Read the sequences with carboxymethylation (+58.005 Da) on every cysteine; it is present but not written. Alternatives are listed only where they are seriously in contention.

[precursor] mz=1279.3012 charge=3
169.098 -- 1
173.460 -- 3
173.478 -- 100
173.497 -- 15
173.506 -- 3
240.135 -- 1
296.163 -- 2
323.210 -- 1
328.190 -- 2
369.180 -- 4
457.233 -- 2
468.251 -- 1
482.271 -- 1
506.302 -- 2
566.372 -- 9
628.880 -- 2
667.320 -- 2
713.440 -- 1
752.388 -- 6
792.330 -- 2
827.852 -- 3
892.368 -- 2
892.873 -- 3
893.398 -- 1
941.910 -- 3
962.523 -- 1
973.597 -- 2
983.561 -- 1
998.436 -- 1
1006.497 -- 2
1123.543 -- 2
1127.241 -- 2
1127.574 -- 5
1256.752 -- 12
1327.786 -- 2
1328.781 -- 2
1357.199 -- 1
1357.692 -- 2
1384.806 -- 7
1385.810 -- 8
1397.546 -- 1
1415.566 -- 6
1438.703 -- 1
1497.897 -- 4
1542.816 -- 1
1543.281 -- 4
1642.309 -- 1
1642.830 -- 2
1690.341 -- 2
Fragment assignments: int PAA (240.135) | int PPT (296.163) | int PPK (323.210) | b3 (328.190) | int PAAE (369.180) | b4 (457.233) | int PAAEV (468.251) | int PPTPI (506.302) | y5 (566.372) | y11^2 (628.880) | int PPTPIC (667.320) | y6 (713.440) | b7 (752.388) | b9 (962.523) | y8 (973.597) | b10 (1123.543) | y11 (1256.752) | y12 (1327.786) | y12 13C (1328.781) | y25^2 (1357.199) | y25^2 13C (1357.692) | y13 (1384.806) | y13 13C (1385.810) | y14 (1497.897) | y31^2 (1690.341)
Peptide call: VDIEPPTPICPEICSCPAAEVLGAPSVFLFPPKPK (90%)
Modified residues: only the fixed ones
Theoretical neutral mass: 3834.8810 Da
Explained intensity: 33%
Bond coverage: 12 of 34
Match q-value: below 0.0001
Observed mass: 3834.882 Da
Order not shown by the fragments: V1-I3, P5-T7, P8-I9, P11-V21, P25-V27, F28-L29, P31-K35

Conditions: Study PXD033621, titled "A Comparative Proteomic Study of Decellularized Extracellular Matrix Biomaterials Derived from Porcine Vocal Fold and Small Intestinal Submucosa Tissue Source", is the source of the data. Organism: Sus scrofa. Sample details: material: vocal fold; treatment: native (not decellularized). Peptides were generated by digestion with trypsin. Data acquired on Orbitrap Fusion.